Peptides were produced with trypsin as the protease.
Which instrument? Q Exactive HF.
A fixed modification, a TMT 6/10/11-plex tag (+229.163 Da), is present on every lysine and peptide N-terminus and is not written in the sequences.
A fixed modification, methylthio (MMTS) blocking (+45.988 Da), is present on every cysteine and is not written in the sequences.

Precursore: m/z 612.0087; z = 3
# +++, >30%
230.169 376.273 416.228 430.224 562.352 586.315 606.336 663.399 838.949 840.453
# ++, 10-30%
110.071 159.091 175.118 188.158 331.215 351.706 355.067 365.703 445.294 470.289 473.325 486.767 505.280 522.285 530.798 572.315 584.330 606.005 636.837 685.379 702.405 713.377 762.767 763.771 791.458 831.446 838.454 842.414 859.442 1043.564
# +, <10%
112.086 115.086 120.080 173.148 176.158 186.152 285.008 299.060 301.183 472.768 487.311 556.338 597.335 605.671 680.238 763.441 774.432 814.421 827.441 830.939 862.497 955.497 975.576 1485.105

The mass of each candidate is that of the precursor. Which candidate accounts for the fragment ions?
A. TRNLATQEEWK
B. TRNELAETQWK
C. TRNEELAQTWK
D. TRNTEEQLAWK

Candidate C, TRNEELAQTWK.

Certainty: very high, 99%
Identified fragments:
| m/z | ion |
|---|---|
| 112.086 | immonium R-NH3 |
| 159.091 | immonium W |
| 230.169 | cleaved tag |
| 301.183 | b_3(2+) |
| 331.215 | b_1 |
| 365.703 | b_4(2+) |
| 376.273 | y_1 |
| 430.224 | b_5(2+) |
| 470.289 | b_2-NH3 |
| 486.767 | b_6(2+) |
| 487.311 | b_2 |
| 522.285 | b_7(2+) |
| 562.352 | y_2 |
| 584.330 | b_3-NH3 |
| 586.315 | b_8(2+) |
| 606.005 | parent-H2O(3+) |
| 606.336 | parent-NH3(3+) |
| 636.837 | b_9(2+) |
| 663.399 | y_3 |
| 713.377 | b_4-NH3 |
| 774.432 | y_4-NH3 |
| 791.458 | y_4 |
| 831.446 | a_5 |
| 842.414 | b_5-NH3 |
| 859.442 | b_5 |
| 862.497 | y_5 |
| 955.497 | b_6-NH3 |
| 975.576 | y_6 |
| 1043.564 | b_7 |